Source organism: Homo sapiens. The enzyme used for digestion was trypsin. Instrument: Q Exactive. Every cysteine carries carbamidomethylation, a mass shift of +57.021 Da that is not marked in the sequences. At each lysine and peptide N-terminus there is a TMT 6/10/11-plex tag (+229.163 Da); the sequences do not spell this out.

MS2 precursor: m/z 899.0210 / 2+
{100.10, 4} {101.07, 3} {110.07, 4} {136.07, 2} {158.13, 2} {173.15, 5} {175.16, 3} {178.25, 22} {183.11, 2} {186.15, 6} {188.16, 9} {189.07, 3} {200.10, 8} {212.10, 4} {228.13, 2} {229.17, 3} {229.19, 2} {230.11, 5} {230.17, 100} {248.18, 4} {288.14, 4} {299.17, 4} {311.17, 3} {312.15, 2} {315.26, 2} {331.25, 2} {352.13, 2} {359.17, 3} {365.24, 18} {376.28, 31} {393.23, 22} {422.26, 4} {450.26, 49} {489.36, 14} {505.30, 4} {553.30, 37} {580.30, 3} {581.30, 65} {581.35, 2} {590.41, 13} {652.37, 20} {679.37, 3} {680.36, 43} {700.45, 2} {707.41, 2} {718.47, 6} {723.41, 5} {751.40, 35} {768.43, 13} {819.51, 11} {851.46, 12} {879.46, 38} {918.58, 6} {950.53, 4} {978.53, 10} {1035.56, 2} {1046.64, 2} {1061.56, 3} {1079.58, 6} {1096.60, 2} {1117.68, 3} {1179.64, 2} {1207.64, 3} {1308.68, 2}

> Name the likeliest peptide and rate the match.
- YGMVAQVTQTLK, confident, 99%

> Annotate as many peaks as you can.
101.07 = imm. Q; 189.07 = internal GM; 200.10 = internal AQ; 212.10 = internal TQ-H2O; 228.13 = internal QV; 230.11 = internal TQ; 230.17 = intact tag; 288.14 = internal GMV; 299.17 = internal VAQ; 359.17 = internal GMVA; 365.24 = a1; 376.28 = y1; 393.23 = b1; 422.26 = a2; 450.26 = b2; 489.36 = y2; 553.30 = a3; 581.30 = b3; 590.41 = y3; 652.37 = a4; 680.36 = b4; 700.45 = y4-H2O; 718.47 = y4; 723.41 = a5; 751.40 = b5; 819.51 = y5; 851.46 = a6; 879.46 = b6; 918.58 = y6; 950.53 = a7; 978.53 = b7; 1046.64 = y7; 1061.56 = b8-H2O; 1079.58 = b8; 1117.68 = y8; 1179.64 = a9; 1207.64 = b9; 1308.68 = b10

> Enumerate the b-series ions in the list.
b1, b2, b3, b4, b5, b6, b7, b8, b9 and b10.